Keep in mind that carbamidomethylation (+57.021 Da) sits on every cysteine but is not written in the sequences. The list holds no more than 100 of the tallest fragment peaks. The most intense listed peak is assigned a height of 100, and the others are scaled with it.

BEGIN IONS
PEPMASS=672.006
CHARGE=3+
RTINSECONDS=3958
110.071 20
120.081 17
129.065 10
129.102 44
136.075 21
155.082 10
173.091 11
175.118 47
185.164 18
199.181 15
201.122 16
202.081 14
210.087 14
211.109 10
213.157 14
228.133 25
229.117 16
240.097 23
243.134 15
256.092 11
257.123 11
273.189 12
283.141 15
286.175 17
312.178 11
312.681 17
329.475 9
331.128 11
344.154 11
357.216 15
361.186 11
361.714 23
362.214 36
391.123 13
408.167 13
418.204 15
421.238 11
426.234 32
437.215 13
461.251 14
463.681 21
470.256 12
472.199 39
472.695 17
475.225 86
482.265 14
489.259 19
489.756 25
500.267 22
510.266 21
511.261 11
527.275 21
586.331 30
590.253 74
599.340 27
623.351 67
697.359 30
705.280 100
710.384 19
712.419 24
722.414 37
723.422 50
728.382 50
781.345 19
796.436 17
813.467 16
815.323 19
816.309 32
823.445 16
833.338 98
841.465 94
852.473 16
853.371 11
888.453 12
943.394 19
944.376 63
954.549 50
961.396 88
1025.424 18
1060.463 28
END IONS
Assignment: LEKEVEILVQQDDGGGER (very high)
Mods: none; Molecular formula: C84H140N24O33; Theoretical neutral mass: 2013.0015 Da; Backbone bonds with an ion: 14 of 17; Protein's organism: Arabidopsis thaliana; Observed mass: 2012.996 Da; Order taken from the database: L1-E2, K3-E4, G16-E17
Peak identities:
m/z 175.12: y1
m/z 185.16: int(LV-CO)
m/z 201.12: int(EV-CO)
m/z 211.11: int(EV-H2O)
m/z 213.16: int(LV)
m/z 228.13: int(VQ)
m/z 229.12: int(EV)
m/z 243.13: b2
m/z 257.12: int(QQ)
m/z 344.15: y3-NH3
m/z 357.22: int(KEV)
m/z 361.19: y3
m/z 408.17: y8-H2O++
m/z 418.20: y4
m/z 421.24: b7++
m/z 472.20: y9-H2O++
m/z 475.23: y5
m/z 482.27: b4-H2O
m/z 500.27: b4
m/z 590.25: y6
m/z 599.34: b5
m/z 705.28: y7
m/z 728.38: b6
m/z 813.47: a7
m/z 815.32: y8-H2O
m/z 816.31: y8-NH3
m/z 833.34: y8
m/z 841.47: b7
m/z 943.39: y9-H2O
m/z 944.38: y9-NH3
m/z 954.55: b8
m/z 961.40: y9
m/z 1060.46: y10

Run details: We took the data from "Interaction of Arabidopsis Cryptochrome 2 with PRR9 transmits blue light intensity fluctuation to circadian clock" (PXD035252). The sample under study is from Arabidopsis thaliana. Digestion of the proteins employed trypsin. These are HCD spectra acquired on Orbitrap Fusion Lumos.